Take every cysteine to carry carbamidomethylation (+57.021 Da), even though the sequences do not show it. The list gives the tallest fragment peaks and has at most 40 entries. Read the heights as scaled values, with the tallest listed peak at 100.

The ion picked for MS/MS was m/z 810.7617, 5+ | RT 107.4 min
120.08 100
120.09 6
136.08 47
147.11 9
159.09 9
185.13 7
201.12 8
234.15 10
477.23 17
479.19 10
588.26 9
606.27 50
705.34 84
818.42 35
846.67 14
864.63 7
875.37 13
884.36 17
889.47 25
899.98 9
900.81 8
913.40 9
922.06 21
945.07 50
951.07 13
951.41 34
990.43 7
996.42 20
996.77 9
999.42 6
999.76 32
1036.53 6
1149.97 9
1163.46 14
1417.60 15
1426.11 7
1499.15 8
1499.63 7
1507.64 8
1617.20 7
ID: YEWLTNQHRDSCCSYMGHPDLLSYFAIVENESK
Confidence in the match: 90%
Lower-ranked matches: none close
Modifications: only the fixed ones; Error: -2.4 ppm; Bonds covered: 14 of 32; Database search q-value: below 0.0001; From protein: Splicing factor 3B subunit 5 (LOC113494217, A0A7E5VIZ6); Organism: Trichoplusia ni; Observed mass: 4048.772 Da; Residues whose order the peaks leave open: Y1-W3, L4-H18, P19-D20, N30-E31
Matched peaks: 120.08 immonium F | 705.34 y6 | 606.27 y5 | 136.08 immonium Y | 818.42 y7 | 951.41 b23+++ M+1 | 889.47 y8 | 922.06 b22+++ | 477.23 y4 | 884.36 b21+++ | 1417.60 b23-NH3++ | 1163.46 b18++ | 846.67 b20+++ | 951.07 b23+++ | 479.19 b3 | 234.15 y2 | 147.11 y1 | 588.26 y5-H2O | 159.09 immonium W | 1507.64 b24++ | 201.12 internal-LS | 185.13 internal-AI | 1426.11 b23++ | 1036.53 y9

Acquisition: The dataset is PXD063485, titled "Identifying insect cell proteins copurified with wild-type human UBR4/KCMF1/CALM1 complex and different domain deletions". Species of origin: Trichoplusia ni. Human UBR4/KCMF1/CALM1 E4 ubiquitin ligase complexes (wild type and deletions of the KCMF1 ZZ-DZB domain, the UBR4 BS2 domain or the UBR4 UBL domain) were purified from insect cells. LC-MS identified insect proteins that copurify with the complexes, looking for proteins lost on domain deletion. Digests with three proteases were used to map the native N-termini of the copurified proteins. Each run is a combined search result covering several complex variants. The sample: strain: High Five cells; material: purified recombinant human UBR4/KCMF1/CALM1 complex with copurified insect proteins; extract: HisTrap affinity and size-exclusion purification. The digesting enzyme was trypsin. How were the spectra acquired? On Orbitrap Exploris 480, using HCD.